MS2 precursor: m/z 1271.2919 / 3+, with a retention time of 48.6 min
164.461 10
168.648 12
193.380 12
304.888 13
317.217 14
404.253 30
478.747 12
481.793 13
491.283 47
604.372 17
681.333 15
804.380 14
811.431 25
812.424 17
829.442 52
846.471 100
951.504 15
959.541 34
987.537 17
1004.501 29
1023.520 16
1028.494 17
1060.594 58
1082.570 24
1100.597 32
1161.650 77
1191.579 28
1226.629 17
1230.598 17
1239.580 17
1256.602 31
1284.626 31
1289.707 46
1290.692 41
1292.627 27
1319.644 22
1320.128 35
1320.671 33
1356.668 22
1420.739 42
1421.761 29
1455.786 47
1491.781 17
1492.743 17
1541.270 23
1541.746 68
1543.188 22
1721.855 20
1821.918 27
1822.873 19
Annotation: y3+ +GLK (317.22) | y4+ +S (404.25) | y5+ +S (491.28) | y6+ +L (604.37) | y8+ +NQ (846.47) | y9+ +I (959.54) | y10+ +T (1060.59) | y11+ +T (1161.65) | y12+ +Q (1289.71) | y13+ +M (1420.74) | y14+ +A (1491.78) | y16+ +N[+0.9840]N[+0.9840] (1721.86) | y17+ +T (1822.87) | y19++ +NA (1004.50) | y23++ (1256.60) | y25++ +EA (1356.67) | b8+ (829.44) | b11+ +SAI (1100.60) | b8-H2O+ (811.43) | b8-NH3+ (812.42) | b11-H2O+ (1082.57)
Best match: SLSVNTNISAIEAYNNLNATN[+0.9840]N[+0.9840]AMQTTINQLSSGLK (confidence 0.25); alternatively SLSVNTNISAIEAYNN[+0.9840]LNATN[+0.9840]NAMQTTINQLSSGLK (confidence 0.10); alternatively SLSVNTNISAIEAYN[+0.9840]NLNATN[+0.9840]NAMQTTINQLSSGLK (confidence 0.10); alternatively SLSVNTNISAIEAYNNLN[+0.9840]ATN[+0.9840]NAMQTTINQLSSGLK (confidence 0.10)
Positional isomers that this scan does not fully resolve.
Measured neutral mass: 3810.854 Da

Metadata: The sample originates from Ferrimicrobium acidiphilum DSM 19497. The sample: strain: DSM 19497; material: cells. Digest: trypsin. The measurements used Orbitrap Fusion as the mass spectrometer and HCD for fragmentation.